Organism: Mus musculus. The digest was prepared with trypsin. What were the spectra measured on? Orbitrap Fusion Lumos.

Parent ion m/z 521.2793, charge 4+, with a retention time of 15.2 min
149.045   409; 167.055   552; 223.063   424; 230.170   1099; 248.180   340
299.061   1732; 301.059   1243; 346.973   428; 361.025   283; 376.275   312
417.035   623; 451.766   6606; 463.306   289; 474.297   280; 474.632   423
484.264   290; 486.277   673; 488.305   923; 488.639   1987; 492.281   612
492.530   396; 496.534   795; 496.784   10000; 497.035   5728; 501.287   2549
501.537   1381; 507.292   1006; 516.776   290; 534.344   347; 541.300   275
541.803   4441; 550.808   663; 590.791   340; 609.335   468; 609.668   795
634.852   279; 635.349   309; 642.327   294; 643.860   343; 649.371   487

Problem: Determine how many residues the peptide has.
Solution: The peptide has 12 residues.

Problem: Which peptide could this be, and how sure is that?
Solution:
* [+229.1629]-SSHK[+229.1629]DS[+79.9663]PRDASK[+229.1629] 99%

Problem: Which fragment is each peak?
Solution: 230.17 -> cleaved tag, 376.28 -> y1, 451.77 -> y6 2+, 463.31 -> y2, 486.28 -> y7-H3PO4 2+, 496.78 -> precursor-H3PO4 4+, 497.04 -> precursor-H3PO4 4+ 13C, 507.29 -> b5 2+, 516.78 -> precursor-H2O 4+, 534.34 -> y3, 541.80 -> b6-H3PO4 2+, 590.79 -> b6 2+, 649.37 -> y4

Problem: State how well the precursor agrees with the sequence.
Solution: Calculated m/z: 521.2792; error: +0.3 ppm.

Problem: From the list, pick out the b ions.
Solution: b5 and b6.

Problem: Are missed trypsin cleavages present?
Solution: Missed cleavages: 2; C-terminal to K4 and R8.

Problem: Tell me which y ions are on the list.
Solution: y1, y2, y3, y4 and y6.